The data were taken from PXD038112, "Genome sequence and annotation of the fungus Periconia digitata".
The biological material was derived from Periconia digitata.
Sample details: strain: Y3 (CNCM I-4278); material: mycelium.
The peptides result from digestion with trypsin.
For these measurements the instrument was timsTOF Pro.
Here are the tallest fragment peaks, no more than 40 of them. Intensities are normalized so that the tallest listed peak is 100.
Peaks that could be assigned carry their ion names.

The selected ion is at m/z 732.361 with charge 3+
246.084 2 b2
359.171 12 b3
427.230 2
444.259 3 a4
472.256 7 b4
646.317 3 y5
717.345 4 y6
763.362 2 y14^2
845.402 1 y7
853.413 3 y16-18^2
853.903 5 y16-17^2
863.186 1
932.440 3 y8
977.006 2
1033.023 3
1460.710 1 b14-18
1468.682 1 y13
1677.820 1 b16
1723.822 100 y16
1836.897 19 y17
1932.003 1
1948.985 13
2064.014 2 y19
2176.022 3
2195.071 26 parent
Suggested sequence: MNLLPTGHLGTQSQAQDVER
P(correct): 0.90
Mods: none; Calculated mass: 2194.0801 Da; Share of listed intensity explained: 89%; From protein: Peptide transporter PTR2-A (PDIGIT_LOCUS1257, A0A9W4U4Y9); Protein positions: 592-611; Protein's organism: Periconia digitata; Neutral mass: 2194.061 Da; Order taken from the database: P5-T6, H8-Q12, D17-R20